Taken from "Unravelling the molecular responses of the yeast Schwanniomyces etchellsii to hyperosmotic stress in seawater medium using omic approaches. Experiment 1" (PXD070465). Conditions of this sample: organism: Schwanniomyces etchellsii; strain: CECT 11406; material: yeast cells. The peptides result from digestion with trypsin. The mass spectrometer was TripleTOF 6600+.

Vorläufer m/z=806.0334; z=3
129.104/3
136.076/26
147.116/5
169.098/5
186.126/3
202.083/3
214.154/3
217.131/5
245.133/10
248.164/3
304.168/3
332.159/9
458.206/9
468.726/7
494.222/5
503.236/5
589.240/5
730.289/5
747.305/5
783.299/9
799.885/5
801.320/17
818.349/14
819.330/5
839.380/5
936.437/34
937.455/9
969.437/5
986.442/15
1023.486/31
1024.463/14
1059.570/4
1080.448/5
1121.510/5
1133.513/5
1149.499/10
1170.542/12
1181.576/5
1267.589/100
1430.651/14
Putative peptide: NSNC(+57.02)LSAAPAYPFSPQDNFSTK
Estimated confidence: confident
Formula: C105H154N28O36S; Calculated monoisotopic mass: 2415.0801 Da; Precursor mass error: -0.7 ppm; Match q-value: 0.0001
Fragment matches: 1267.589 = y11 | 936.437 = y8 | 1023.486 = y9 | 136.076 = immonium Y | 801.320 = b8-NH3 | 986.442 = b10 | 818.349 = b8 | 1430.651 = y12 | 1170.542 = y10 | 1149.499 = b11 | 332.159 = int PAY | 468.726 = y8²⁺ | 1121.510 = a11 | 589.240 = b5 | 169.098 = int AP | 503.236 = y9-H2O²⁺ | 730.289 = b7-NH3 | 747.305 = b7 | 799.885 = y14²⁺ | 839.380 = y7 | 129.104 = y1-H2O | 202.083 = b2 | 248.164 = y2